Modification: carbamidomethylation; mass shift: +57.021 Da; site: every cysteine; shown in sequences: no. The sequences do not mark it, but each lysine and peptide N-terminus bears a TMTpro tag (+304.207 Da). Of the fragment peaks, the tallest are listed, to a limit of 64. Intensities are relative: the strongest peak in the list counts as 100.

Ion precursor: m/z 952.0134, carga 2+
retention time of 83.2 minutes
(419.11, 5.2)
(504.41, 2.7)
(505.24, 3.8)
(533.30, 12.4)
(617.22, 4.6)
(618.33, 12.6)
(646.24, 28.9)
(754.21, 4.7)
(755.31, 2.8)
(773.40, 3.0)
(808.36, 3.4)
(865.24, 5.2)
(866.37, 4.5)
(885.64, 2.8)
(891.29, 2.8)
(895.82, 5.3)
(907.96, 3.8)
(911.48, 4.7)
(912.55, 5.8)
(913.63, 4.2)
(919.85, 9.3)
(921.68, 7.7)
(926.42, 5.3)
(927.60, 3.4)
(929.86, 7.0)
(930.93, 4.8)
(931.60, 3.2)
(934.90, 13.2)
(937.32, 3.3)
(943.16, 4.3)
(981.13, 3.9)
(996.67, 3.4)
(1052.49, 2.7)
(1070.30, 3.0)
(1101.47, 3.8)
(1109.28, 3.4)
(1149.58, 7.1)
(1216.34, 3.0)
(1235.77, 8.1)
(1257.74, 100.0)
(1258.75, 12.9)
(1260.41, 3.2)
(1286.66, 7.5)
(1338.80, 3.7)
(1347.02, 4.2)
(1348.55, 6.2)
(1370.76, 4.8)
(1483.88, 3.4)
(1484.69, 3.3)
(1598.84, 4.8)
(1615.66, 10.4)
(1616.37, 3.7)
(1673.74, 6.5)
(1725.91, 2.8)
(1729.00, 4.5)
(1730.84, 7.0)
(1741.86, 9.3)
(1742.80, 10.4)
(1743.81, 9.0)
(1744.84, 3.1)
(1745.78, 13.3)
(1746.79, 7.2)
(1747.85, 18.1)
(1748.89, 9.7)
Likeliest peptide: NNIPFQMHTVELR - 99%
Theoretical neutral mass: 1902.0106 Da
Explained intensity: 45%
Measured neutral mass: 1902.012 Da
What each peak is:
(419.11, 5.2) b1
(504.41, 2.7) ?
(505.24, 3.8) a2
(533.30, 12.4) b2
(617.22, 4.6) y5
(618.33, 12.6) a3
(646.24, 28.9) b3
(754.21, 4.7) ?
(755.31, 2.8) ?
(773.40, 3.0) ?
(808.36, 3.4) ?
(865.24, 5.2) ?
(866.37, 4.5) ?
(885.64, 2.8) y7
(891.29, 2.8) ?
(895.82, 5.3) ?
(907.96, 3.8) ?
(911.48, 4.7) ?
(912.55, 5.8) ?
(913.63, 4.2) ?
(919.85, 9.3) ?
(921.68, 7.7) ?
(926.42, 5.3) ?
(927.60, 3.4) ?
(929.86, 7.0) ?
(930.93, 4.8) ?
(931.60, 3.2) ?
(934.90, 13.2) ?
(937.32, 3.3) ?
(943.16, 4.3) prec-H2O++
(981.13, 3.9) ?
(996.67, 3.4) ?
(1052.49, 2.7) ?
(1070.30, 3.0) ?
(1101.47, 3.8) ?
(1109.28, 3.4) ?
(1149.58, 7.1) b7
(1216.34, 3.0) ?
(1235.77, 8.1) ?
(1257.74, 100.0) y10
(1258.75, 12.9) y10 isotope
(1260.41, 3.2) ?
(1286.66, 7.5) b8
(1338.80, 3.7) ?
(1347.02, 4.2) ?
(1348.55, 6.2) ?
(1370.76, 4.8) ?
(1483.88, 3.4) ?
(1484.69, 3.3) ?
(1598.84, 4.8) b11-NH3
(1615.66, 10.4) b11
(1616.37, 3.7) ?
(1673.74, 6.5) ?
(1725.91, 2.8) ?
(1729.00, 4.5) b12
(1730.84, 7.0) ?
(1741.86, 9.3) ?
(1742.80, 10.4) ?
(1743.81, 9.0) ?
(1744.84, 3.1) ?
(1745.78, 13.3) ?
(1746.79, 7.2) ?
(1747.85, 18.1) ?
(1748.89, 9.7) ?

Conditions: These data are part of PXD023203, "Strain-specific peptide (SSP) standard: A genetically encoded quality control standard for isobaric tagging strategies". The material is from Mus musculus. Recorded for this sample: material: liver; mixed channels: liver from 8 mouse strains (129S1/SvImJ, A/J, C57BL/6J, CAST/EiJ, NOD/ShiLtJ, NZO/HlLtJ, PWK/PhJ, WSB/EiJ). For digestion, trypsin was used. MS2 spectra: CID, acquired on Orbitrap Eclipse. Fragments were measured at unit resolution, so match them within 0.5 m/z.